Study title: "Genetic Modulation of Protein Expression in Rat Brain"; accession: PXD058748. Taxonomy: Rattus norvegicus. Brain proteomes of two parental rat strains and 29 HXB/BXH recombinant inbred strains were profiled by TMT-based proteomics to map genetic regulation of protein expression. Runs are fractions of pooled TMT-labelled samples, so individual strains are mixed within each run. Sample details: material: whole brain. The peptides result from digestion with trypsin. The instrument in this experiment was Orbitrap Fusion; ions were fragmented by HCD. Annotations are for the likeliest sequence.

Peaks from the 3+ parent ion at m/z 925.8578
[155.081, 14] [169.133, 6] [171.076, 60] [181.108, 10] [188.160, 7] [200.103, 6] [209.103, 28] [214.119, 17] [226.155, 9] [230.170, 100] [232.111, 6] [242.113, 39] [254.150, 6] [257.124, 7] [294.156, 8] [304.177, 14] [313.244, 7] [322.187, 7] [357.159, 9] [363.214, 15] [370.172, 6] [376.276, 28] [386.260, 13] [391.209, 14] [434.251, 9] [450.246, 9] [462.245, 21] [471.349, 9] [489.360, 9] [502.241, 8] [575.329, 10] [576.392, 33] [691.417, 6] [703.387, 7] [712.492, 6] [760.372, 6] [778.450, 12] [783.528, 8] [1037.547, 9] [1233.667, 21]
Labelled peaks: b2 at 171.076, a3 at 214.119, tag ion at 230.170, b3 at 242.113, internal-PGV at 254.150, internal-GAQ at 257.124, internal-GVH at 294.156, internal-HAL at 322.187, internal-PVC[Carbamidomethyl] at 357.159, b4 at 370.172, y1 at 376.276, internal-PGVH at 391.209, internal-HALQ at 450.246, internal-PGVHA at 462.245, y2-18 at 471.349, y2 at 489.360, internal-PGVHAL at 575.329, y3 at 576.392, y4 at 691.417, internal-LQLK[TMT6plex] at 712.492, b8 at 760.372, y5 at 778.450, y7 at 1037.547, y9 at 1233.667
Peptide matches:
1) [Acetyl]-AGAQPGVHALQLK[TMT6plex]PVC[Carbamidomethyl]VSDSLK[TMT6plex], 99%
PTMs: acetylation on the N-terminus, a TMT 6/10/11-plex tag on K13, carbamidomethylation on C16 and a TMT 6/10/11-plex tag on K22; Molecular formula: C117[13C]8H209N31[15N]2O35S; Calculated monoisotopic mass: 2774.5519 Da; Matched intensity: 73%; Bonds covered: 11 of 21; Protein: 1-phosphatidylinositol 4,5-bisphosphate phosphodiesterase beta-1 (Plcb1, P10687); Residues whose order the peaks leave open: A1-G2, P5-H8, A9-K13, P14-V15, C16-V17